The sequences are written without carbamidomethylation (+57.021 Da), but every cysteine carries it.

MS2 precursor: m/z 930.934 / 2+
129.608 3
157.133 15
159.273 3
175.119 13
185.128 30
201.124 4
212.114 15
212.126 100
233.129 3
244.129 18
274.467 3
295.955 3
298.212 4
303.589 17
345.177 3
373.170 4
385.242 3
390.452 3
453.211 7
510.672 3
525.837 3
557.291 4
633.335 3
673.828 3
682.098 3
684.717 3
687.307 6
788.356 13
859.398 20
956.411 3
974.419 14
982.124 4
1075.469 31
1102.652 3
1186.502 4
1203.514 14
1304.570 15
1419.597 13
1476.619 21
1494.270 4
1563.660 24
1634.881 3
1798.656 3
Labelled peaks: y1 +R = 175.119; y3 +YD = 453.211; y5 +SF = 687.307; y6 +T = 788.356; y7 +A = 859.398; y8 +D = 974.419; y9 +T = 1075.469; y10 +Q = 1203.514; y11 +T = 1304.570; y12 +D = 1419.597; y13 +G = 1476.619; y14 +S = 1563.660; b2 +AL = 185.128; b3 +L = 298.212; b4 +S = 385.242; b6 +GD = 557.291; y8-H2O = 956.411; y10-NH3 = 1186.502; a2 = 157.133; int. LS = 201.124; int. LSGD = 373.170
Plausible peptides:
- ALLSGDTQTDATSFYDR: 99%
Modified residues: none
Monoisotopic mass: 1859.8537 Da
Intensity explained: 56%
Cleavages seen: 13 of 16
Source protein: Glucosidase 2 subunit beta (PRKCSH, P14314)
Location: 255-271
Organism: Homo sapiens
Order taken from the database: A1-L2, S13-F14, Y15-D16

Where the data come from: The origin of the sample is Homo sapiens. Conditions of this sample: strain: primary adipose-derived stem cells; medium: StemPro E8 serum- and albumin-free medium; time: 24 h preconditioning; method: nanoUPLC C18 reversed phase, Q Exactive Plus, positive mode, label-free. Ions fragmented via HCD.